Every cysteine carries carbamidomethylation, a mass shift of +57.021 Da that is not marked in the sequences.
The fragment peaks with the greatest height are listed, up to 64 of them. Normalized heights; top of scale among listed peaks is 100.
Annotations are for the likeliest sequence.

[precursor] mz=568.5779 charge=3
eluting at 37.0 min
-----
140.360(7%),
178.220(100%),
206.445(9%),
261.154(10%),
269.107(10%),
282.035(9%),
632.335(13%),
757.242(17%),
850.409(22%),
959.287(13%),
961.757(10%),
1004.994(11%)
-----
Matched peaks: 261.15 (y(3)), 632.34 (y(5)), 269.11 (b(2)), 757.24 (b(6)), 959.29 (b(8))
ID: HMEDEDSDLK[GG]EGGK, 90%
PTMs: a diglycine remnant of ubiquitin on K10
Formula: C67H106N20O30S
Calculated monoisotopic mass: 1702.7104 Da
Error: +0.8 ppm
Intensity explained: 27%
Bonds covered: 5 of 13
Measured neutral mass: 1702.712 Da

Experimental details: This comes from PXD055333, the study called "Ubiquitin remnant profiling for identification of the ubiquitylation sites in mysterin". The sample derives from Homo sapiens. Peptides were produced with trypsin as the protease. The mass spectrometer used was Orbitrap Fusion Lumos, with HCD as the fragmentation method.